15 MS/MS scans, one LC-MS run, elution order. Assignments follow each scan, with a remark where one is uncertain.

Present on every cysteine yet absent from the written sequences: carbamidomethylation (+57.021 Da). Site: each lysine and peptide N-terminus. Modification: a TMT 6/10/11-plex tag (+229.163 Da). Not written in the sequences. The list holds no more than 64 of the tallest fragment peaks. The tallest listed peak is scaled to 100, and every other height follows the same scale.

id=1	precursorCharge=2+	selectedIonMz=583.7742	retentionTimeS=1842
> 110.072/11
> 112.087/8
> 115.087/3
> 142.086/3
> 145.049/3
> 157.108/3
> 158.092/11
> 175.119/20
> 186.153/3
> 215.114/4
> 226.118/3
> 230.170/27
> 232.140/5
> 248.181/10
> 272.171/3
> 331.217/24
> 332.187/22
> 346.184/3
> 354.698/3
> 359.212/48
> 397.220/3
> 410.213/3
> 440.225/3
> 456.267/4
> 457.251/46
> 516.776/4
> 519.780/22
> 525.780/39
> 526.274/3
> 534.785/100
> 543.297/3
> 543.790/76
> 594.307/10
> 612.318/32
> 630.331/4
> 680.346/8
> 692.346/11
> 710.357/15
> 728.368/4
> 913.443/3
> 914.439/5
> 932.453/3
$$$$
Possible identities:
1) EPSS[Phospho]PQGR (prob. 98%)
Calculated mass: 1165.5332 Da
Matched intensity: 58%
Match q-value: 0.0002
Stretches of unproven order: P5-Q6
Annotation:
y1 175.119
y2 232.140
y4 457.251
b1 359.212
b2 456.267
b3 543.297
y1-H2O 157.108
y1-NH3 158.092
y2-NH3 215.114
y4-NH3 440.225
y5-H3PO4 526.274
y7-H3PO4 710.357
b4-H3PO4 612.318
a1 331.217
precursor-H3PO4++ 534.785
int(PQ) 226.118
imm. R-NH3 112.087
cleaved tag 230.170

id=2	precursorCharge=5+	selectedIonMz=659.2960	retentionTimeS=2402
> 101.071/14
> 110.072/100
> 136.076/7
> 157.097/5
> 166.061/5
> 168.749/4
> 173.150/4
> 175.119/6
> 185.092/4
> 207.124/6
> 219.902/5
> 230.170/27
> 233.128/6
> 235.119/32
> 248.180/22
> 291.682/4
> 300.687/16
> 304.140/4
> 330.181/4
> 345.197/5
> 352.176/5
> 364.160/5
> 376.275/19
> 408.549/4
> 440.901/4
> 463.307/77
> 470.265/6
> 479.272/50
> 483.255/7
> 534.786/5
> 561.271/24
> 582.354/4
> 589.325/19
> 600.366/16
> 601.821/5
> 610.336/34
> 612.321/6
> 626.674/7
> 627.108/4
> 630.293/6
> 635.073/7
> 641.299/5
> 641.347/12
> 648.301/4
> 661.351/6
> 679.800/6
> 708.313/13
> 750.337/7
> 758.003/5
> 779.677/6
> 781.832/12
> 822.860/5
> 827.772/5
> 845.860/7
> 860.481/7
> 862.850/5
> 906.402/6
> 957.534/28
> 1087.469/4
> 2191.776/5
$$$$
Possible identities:
1) DTDSTGS[Phospho]PDRDGM[Oxidation]QPSPHEPPYHSK (prob. 75%)
2) DTDST[Phospho]GSPDRDGM[Oxidation]QPSPHEPPYHSK (prob. 20%)
Localization is not certain.
Annotation under the best match:
y1 376.275
y2 463.307
y3 600.366
y3++ 300.687
y5 860.481
y6 957.534
y6++ 479.272
y8++ 612.321
y8+++ 408.549
y9+++ 440.901
b1 345.197
b3 561.271
b4 648.301
y3-H2O 582.354
y3-H2O++ 291.682
y6-H2O++ 470.265
y7-H2O++ 534.786
b4-H2O 630.293
b9-H3PO4 1087.469
b11-H3PO4++ 679.800
b12-H3PO4++ 708.313
b13-H3PO4++ 781.832
b14-H3PO4++ 845.860
int(PS-CO) 157.097
int(PS) 185.092
int(PH-CO) 207.124
int(PH) 235.119
int(PHE) 364.160
imm. Q 101.071
imm. H 110.072
imm. Y 136.076
cleaved tag 230.170

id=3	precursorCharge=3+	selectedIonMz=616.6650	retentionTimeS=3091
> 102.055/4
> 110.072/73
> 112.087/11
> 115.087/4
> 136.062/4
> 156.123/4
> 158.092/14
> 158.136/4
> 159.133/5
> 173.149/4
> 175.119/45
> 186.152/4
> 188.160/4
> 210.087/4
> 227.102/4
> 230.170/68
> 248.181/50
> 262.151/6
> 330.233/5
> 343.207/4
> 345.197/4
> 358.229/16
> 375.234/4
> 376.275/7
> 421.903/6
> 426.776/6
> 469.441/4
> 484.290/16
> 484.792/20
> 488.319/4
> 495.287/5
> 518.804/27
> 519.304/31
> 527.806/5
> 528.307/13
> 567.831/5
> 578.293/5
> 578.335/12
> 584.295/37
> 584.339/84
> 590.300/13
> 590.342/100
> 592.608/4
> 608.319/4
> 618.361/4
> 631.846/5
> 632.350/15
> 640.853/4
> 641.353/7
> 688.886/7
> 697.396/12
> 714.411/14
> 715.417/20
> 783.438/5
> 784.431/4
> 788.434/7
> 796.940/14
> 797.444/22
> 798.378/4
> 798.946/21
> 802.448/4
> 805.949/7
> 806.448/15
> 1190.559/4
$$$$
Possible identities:
1) QHKDS[Phospho]PEILSR (prob. 99%)
Calculated mass: 1846.9708 Da
Matched intensity: 40%
Stretches of unproven order: P6-E7
Annotation:
y1 175.119
y2 262.151
y3 375.234
y4 488.319
y6 714.411
b1 358.229
b2 495.287
b3++ 426.776
b4++ 484.290
y1-NH3 158.092
y7-H3PO4 783.438
b5-H3PO4++ 518.804
b7-H3PO4++ 631.846
a1 330.233
imm. E 102.055
imm. H 110.072
imm. R-NH3 112.087
cleaved tag 230.170
b4++ isotope 484.792
b5-H3PO4++ isotope 519.304

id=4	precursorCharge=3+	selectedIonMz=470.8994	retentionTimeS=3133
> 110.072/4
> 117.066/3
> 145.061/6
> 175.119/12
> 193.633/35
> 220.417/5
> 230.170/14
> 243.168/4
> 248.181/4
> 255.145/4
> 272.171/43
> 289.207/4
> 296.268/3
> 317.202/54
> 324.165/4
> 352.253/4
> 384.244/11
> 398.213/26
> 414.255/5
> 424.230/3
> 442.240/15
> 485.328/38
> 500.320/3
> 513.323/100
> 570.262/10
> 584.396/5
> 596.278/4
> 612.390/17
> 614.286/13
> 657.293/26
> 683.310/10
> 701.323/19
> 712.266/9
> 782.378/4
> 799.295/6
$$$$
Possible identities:
1) SPVVSGDTS[Phospho]PR (prob. 90%)
2) SPVVSGDT[Phospho]SPR (prob. 10%)
Localization is not certain.
Calculated mass: 1409.6755 Da
Matched intensity: 70%
Stretches of unproven order: G6-S9
Annotation under the best match:
y1 175.119
y2 272.171
y6 712.266
y7 799.295
b1 317.202
b2 414.255
b3 513.323
b4 612.390
y2-NH3 255.145
y4-H3PO4 442.240
y6-H3PO4 614.286
y7-H3PO4 701.323
a1 289.207
a3 485.328
a4 584.396
int(SG-CO) 117.066
int(SG) 145.061
cleaved tag 230.170

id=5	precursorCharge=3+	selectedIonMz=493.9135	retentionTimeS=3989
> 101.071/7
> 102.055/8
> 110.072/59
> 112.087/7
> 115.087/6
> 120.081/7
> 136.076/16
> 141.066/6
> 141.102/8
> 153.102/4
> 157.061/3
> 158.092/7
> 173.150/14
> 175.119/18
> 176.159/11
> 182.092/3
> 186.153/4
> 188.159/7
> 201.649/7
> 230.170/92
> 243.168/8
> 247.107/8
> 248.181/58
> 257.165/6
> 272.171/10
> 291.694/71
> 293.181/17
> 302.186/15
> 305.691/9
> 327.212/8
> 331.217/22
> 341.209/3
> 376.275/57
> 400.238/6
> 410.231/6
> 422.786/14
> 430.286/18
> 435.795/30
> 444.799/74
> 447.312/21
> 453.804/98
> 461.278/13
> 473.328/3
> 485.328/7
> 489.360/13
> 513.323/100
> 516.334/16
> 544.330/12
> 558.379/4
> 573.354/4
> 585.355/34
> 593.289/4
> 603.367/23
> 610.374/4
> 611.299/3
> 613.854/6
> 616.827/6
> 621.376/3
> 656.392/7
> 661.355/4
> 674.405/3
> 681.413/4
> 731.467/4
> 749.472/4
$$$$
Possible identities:
1) TVT[Phospho]PASS[Phospho]AK (prob. 90%)
2) TVT[Phospho]PAS[Phospho]SAK (prob. 5%)
Localization is not certain.
Calculated mass: 1478.7189 Da
Matched intensity: 34%
Stretches of unproven order: P4-S7
Annotation under the best match:
y1 376.275
y2 447.312
b1 331.217
b2 430.286
b3 611.299
y3-H3PO4 516.334
y4-H3PO4 603.367
y4-H3PO4++ 302.186
y5-H3PO4 674.405
b3-H3PO4 513.323
b3-H2O 593.289
b4-H3PO4 610.374
b5-H3PO4 681.413
cleaved tag 230.170

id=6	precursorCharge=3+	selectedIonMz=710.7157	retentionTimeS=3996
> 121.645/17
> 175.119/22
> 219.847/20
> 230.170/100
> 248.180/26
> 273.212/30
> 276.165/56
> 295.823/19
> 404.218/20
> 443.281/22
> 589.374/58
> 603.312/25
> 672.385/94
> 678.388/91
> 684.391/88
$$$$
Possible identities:
1) AAACPSS[Phospho]PHKIPLSR (prob. 40%)
2) AAACPSSPHKIPLS[Phospho]R (prob. 25%)
3) AAACPS[Phospho]SPHKIPLSR (prob. 20%)
Localization is not certain.
Annotation under the best match:
y1 175.119
y9++ 672.385
b3 443.281
b4 603.312
a1 273.212
cleaved tag 230.170

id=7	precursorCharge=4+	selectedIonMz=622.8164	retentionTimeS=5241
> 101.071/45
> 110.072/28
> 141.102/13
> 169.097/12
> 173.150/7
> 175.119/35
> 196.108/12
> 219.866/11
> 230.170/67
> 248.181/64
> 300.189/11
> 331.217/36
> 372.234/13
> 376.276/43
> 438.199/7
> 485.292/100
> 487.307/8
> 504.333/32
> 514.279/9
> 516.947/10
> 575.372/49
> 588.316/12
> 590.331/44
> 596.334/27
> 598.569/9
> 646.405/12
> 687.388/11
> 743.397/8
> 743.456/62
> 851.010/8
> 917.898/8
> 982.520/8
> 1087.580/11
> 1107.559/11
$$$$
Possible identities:
1) TPGPPSSQGS[Phospho]PVDTQPAAQK (prob. 40%)
2) TPGPPS[Phospho]SQGSPVDTQPAAQK (prob. 25%)
3) TPGPPSS[Phospho]QGSPVDTQPAAQK (prob. 20%)
Localization is not certain.
Annotation under the best match:
y1 376.276
y2 504.333
y3 575.372
y4 646.405
y5 743.456
y5++ 372.234
y8 1087.580
b1 331.217
b3 485.292
y2-NH3 487.307
b10-H3PO4 1107.559
int(PA-CO) 141.102
int(PA) 169.097
imm. Q 101.071
cleaved tag 230.170

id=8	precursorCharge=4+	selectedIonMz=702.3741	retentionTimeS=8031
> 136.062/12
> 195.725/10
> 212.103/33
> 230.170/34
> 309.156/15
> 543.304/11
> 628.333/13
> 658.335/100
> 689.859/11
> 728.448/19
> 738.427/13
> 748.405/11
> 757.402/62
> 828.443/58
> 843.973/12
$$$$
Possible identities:
1) QGQDVAPPPNPVPQRTS[Phospho]PTGPK (prob. 75%)
2) QGQDVAPPPNPVPQRT[Phospho]SPTGPK (prob. 10%)
Localization is not certain.
Annotation under the best match:
y5 728.448
b3 543.304
b4 658.335
b5 757.402
b6 828.443
y12-H3PO4++ 738.427
y14-H3PO4++ 843.973
int(PN) 212.103
int(PPN) 309.156
cleaved tag 230.170

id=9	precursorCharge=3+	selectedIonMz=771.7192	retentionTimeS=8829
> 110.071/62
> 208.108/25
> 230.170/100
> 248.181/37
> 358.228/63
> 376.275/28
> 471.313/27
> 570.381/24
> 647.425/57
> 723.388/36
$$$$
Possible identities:
1) QLVY[Phospho]EADGCSPHGTLK (prob. 60%)
2) QLVYEADGCS[Phospho]PHGTLK (prob. 25%)
Localization is not certain.
Annotation under the best match:
y1 376.275
y4 647.425
b1 358.228
b2 471.313
b3 570.381
imm. H 110.071
cleaved tag 230.170

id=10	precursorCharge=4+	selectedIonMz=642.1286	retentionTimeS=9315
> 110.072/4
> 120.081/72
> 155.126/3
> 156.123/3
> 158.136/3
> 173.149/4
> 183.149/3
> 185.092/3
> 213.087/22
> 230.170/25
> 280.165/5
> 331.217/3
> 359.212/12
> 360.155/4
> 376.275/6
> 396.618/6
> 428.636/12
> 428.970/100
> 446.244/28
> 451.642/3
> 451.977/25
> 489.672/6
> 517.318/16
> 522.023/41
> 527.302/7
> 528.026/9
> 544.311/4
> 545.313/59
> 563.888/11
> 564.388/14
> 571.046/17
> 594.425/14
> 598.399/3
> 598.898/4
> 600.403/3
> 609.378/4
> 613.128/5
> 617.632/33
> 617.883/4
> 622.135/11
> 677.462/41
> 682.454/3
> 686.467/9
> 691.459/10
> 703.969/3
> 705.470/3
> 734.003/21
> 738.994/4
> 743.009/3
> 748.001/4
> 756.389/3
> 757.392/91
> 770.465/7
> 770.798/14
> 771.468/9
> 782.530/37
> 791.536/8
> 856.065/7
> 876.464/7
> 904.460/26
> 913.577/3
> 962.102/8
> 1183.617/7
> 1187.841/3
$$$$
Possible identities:
1) ESVPDFPLS[Phospho]PPKKK (prob. 99%)
Calculated mass: 2564.4791 Da
Matched intensity: 70%
Stretches of unproven order: P4-D5, P7-S9, P11-K13
Annotation:
y1 376.275
y4 1187.841
y4++ 594.425
y4+++ 396.618
y5+++ 428.970
b1 359.212
b2 446.244
b3 545.313
b5 757.392
b6 904.460
y6-H3PO4++ 677.462
y7-H3PO4++ 734.003
y8-H3PO4++ 782.530
y9-H3PO4++ 856.065
y10-H3PO4++ 913.577
y11-H3PO4++ 962.102
b3-H2O 527.302
b9-H3PO4 1183.617
a1 331.217
a3 517.318
a6 876.464
precursor-H3PO4++++ 617.632
int(PD-CO) 185.092
int(PD) 213.087
int(PDF) 360.155
imm. F 120.081
cleaved tag 230.170
precursor-H3PO4++++ isotope 617.883

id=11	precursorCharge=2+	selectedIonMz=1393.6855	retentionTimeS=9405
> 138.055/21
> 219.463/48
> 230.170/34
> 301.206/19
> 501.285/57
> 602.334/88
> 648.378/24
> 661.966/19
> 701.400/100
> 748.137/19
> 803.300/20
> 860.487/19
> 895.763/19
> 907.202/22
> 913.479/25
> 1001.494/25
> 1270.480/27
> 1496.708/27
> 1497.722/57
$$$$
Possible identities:
1) AAETVPDLPS[Phospho]PPTEAPAPASNTSTR (prob. 85%)
2) something unlisted (prob. 15%)
Calculated mass: 2785.3374 Da
Matched intensity: 52%
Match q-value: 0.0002
Stretches of unproven order: A2-E3, P6-D7, L8-A15, P16-R25
Annotation:
y10 1001.494
b1 301.206
b3 501.285
b4 602.334
b5 701.400
b7 913.479
cleaved tag 230.170

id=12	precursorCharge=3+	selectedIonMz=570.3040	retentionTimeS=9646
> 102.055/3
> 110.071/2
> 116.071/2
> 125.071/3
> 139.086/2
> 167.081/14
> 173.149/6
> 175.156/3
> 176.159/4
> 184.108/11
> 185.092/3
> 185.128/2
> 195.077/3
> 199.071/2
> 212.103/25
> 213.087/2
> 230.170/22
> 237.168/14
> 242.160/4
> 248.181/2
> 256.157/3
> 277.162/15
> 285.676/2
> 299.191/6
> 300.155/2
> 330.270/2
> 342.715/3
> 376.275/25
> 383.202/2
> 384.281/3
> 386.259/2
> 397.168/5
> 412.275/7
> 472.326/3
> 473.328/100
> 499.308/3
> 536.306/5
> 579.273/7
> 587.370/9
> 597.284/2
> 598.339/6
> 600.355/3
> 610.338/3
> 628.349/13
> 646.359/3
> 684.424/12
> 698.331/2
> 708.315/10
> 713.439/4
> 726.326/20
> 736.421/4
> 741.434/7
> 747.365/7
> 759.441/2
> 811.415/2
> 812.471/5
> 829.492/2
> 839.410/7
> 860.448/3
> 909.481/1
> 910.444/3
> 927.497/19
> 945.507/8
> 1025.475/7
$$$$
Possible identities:
1) S[Phospho]LSELADPNPK (prob. 99%)
Calculated mass: 1707.8850 Da
Matched intensity: 73%
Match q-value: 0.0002
Stretches of unproven order: L2-S3
Annotation:
y1 376.275
y2 473.328
y2++ 237.168
y3 587.370
y4 684.424
y4++ 342.715
b1 397.168
b3 597.284
b4 726.326
b5 839.410
b6 910.444
b7 1025.475
y3-NH3++ 285.676
b2-H3PO4 412.275
b3-H3PO4 499.308
b3-H2O 579.273
b4-H3PO4 628.349
b4-H2O 708.315
b5-H3PO4 741.434
b6-H3PO4 812.471
b7-H3PO4 927.497
a4 698.331
a5 811.415
int(PN-CO) 184.108
int(DP-CO) 185.092
int(LA) 185.128
int(PN) 212.103
int(DP) 213.087
int(LAD) 300.155
imm. E 102.055
cleaved tag 230.170

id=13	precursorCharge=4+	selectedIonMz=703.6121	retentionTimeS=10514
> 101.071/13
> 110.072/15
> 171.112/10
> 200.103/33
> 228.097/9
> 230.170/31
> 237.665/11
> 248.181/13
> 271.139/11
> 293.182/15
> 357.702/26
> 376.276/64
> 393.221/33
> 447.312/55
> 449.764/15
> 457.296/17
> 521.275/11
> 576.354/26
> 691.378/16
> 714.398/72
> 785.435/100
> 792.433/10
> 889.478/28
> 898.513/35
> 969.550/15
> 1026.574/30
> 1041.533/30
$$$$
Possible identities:
1) QVQEAIAGISSAAQATS[Phospho]PTDEAK (prob. 55%)
2) QVQEAIAGIS[Phospho]SAAQATSPTDEAK (prob. 15%)
3) QVQEAIAGISS[Phospho]AAQATSPTDEAK (prob. 15%)
4) QVQEAIAGISSAAQAT[Phospho]SPTDEAK (prob. 10%)
Localization is not certain.
Annotation under the best match:
y1 376.276
y2 447.312
y3 576.354
y4 691.378
y5 792.433
y6 889.478
b2 457.296
b4 714.398
b5 785.435
b6 898.513
b7 969.550
b8 1026.574
int(GI) 171.112
int(AQ) 200.103
int(AAQ) 271.139
imm. Q 101.071
cleaved tag 230.170

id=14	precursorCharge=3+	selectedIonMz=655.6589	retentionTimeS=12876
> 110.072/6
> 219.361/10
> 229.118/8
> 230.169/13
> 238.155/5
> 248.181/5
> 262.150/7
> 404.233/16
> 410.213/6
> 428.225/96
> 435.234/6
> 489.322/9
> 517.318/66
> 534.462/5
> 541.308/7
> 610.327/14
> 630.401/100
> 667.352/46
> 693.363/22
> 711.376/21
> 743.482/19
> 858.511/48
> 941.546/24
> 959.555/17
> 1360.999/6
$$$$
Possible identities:
1) SSLLLDTVTS[Phospho]IPS[Phospho]SR (prob. 60%)
2) SSLLLDTVT[Phospho]SIPS[Phospho]SR (prob. 30%)
Localization is not certain.
Annotation under the best match:
y2 262.150
b2 404.233
b3 517.318
b4 630.401
b5 743.482
b6 858.511
b7 959.555
y4-H3PO4 428.225
y5-H3PO4 541.308
b7-H2O 941.546
a3 489.322
int(LD) 229.118
cleaved tag 230.169

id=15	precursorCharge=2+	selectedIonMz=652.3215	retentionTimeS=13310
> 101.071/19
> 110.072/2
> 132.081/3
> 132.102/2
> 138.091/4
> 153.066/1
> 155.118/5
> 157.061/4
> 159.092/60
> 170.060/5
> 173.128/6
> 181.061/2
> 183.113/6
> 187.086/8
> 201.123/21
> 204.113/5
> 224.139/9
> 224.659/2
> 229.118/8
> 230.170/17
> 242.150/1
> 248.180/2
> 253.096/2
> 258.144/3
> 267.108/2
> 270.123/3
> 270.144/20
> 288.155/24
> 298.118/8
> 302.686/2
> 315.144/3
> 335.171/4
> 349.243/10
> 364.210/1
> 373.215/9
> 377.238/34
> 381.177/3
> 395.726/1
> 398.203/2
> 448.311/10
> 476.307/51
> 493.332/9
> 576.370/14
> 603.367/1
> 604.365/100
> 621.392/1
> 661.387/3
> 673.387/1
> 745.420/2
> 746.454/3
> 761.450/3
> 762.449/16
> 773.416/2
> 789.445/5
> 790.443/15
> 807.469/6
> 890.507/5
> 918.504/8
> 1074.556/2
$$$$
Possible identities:
1) FVQWQSS[Phospho]I (prob. 60%)
2) FVQWQS[Phospho]SI (prob. 35%)
Localization is not certain.
Annotation under the best match:
y1 132.102
b1 377.238
b2 476.307
b3 604.365
b4 790.443
b5 918.504
y2-H3PO4 201.123
y3-H3PO4 288.155
b4-NH3 773.416
b7-H3PO4 1074.556
a1 349.243
a2 448.311
a3 576.370
a4 762.449
a5 890.507
int(QW) 315.144
imm. Q 101.071
imm. W 159.092
cleaved tag 230.170

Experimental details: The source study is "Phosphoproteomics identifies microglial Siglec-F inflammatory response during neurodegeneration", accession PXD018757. This one is from Mus musculus. Recorded for this sample: method: TMT labelled, phosphopeptide enrichment, LC-MS/MS. The digesting enzyme was trypsin. Tandem mass spectra were obtained by HCD.